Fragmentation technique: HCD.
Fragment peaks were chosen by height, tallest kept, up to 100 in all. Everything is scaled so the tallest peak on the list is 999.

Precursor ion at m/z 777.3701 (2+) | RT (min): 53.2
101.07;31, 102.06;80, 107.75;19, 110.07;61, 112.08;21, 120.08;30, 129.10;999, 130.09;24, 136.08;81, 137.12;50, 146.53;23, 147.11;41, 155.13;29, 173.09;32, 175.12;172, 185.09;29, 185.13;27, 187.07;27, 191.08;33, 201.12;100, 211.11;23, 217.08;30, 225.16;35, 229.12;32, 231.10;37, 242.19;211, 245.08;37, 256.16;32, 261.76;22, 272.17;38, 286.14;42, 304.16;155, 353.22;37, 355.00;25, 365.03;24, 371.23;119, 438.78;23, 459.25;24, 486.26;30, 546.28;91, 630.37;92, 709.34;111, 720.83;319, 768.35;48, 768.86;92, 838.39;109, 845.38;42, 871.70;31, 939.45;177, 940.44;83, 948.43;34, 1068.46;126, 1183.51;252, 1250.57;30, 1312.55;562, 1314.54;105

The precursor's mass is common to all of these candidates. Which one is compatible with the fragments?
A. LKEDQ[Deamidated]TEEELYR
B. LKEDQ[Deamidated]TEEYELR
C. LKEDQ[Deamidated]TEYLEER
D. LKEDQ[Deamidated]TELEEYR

C, namely LKEDQ[Deamidated]TEYLEER.

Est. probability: 99%
Fragment annotation: 102.06 (imm E), 136.08 (imm Y), 175.12 (y1), 217.08 (int. ED-CO), 225.16 (b2-NH3), 231.10 (int. Q[Deamidated]T), 242.19 (b2), 245.08 (int. ED), 304.16 (y2), 353.22 (b3-H2O), 371.23 (b3), 486.26 (b4), 546.28 (y4), 709.34 (y5), 720.83 (y11²⁺), 768.35 (precursor-H2O²⁺), 768.86 (precursor-NH3²⁺), 838.39 (y6), 845.38 (b7), 939.45 (y7), 1183.51 (y9), 1250.57 (b10), 1312.55 (y10)